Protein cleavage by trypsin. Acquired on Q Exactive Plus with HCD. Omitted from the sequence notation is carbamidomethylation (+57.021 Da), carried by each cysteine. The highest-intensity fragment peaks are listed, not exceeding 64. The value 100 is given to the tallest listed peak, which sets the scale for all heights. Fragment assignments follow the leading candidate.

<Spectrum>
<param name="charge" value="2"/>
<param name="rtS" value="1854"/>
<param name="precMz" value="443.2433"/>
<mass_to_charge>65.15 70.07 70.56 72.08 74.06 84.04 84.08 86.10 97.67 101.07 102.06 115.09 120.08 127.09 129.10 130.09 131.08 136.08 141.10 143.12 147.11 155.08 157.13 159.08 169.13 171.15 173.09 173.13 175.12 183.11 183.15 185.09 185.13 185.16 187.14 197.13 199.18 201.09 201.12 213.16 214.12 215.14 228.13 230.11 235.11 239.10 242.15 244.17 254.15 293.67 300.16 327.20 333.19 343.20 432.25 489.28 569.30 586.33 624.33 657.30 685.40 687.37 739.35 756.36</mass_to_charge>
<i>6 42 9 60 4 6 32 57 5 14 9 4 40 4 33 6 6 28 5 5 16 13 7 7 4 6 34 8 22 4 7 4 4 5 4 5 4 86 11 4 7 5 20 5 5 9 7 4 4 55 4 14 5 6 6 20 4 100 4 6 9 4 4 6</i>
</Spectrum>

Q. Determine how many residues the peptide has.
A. Residues: 9.

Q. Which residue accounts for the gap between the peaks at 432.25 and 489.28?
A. They sit 57.03 apart, and that matches glycine (G) (residue mass 57.02).

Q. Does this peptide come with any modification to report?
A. No, none.

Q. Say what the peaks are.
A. 70.07 [immonium P], 72.08 [immonium V], 84.04 [immonium E-H2O], 102.06 [immonium E], 127.09 [internal PG-CO], 131.08 [internal SA-CO], 155.08 [internal PG], 159.08 [internal SA], 169.13 [internal VP-CO], 173.09 [a2], 175.12 [y1], 197.13 [internal VP], 201.09 [b2], 254.15 [internal VPG], 293.67 [y6^2], 300.16 [b3], 333.19 [y3], 343.20 [y7^2], 432.25 [y4], 489.28 [y5], 569.30 [y6-NH3], 586.33 [y6], 685.40 [y7]

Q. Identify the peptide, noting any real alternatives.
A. AEVPGVSAR
Certainty: very strong

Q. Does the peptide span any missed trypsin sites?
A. None.

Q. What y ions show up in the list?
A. y1, y3, y4, y5, y6 and y7.